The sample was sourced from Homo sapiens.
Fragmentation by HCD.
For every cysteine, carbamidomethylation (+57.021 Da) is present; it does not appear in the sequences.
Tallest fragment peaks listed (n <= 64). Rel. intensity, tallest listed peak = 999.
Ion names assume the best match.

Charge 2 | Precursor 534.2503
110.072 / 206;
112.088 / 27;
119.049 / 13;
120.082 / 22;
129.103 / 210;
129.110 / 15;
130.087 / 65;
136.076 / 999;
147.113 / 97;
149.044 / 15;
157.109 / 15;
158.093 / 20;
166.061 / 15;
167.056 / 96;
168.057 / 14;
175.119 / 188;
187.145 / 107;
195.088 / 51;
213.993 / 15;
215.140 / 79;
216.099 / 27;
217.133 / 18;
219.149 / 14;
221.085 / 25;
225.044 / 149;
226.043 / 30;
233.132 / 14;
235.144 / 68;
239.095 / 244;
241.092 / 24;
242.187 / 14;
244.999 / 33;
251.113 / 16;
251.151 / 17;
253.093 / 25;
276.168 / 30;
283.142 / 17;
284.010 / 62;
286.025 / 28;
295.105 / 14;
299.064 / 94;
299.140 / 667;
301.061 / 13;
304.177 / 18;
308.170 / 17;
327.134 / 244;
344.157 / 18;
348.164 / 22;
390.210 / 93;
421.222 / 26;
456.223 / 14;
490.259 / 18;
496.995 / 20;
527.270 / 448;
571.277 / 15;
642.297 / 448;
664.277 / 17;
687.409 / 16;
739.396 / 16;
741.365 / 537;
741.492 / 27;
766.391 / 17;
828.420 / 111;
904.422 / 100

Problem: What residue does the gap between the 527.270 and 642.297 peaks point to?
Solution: The residue matching the gap of 115.027 is aspartate (D), residue mass 115.027.

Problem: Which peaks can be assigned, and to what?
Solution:
110.072 imm H
112.088 imm R-NH3
136.076 imm Y
157.109 y1-H2O
158.093 y1-NH3
175.119 y1
216.099 internal NT
253.093 internal DH
276.168 y2
299.140 a2
327.134 b2
390.210 y3
527.270 y4
642.297 y5
741.365 y6
904.422 y7

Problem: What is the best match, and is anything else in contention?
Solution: YYVDHNTR, almost certain, 99%

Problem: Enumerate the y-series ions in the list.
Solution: y1, y2, y3, y4, y5, y6 and y7.

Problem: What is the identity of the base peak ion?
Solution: At m/z 136.076 the ion is imm Y, which denotes the immonium ion of tyrosine.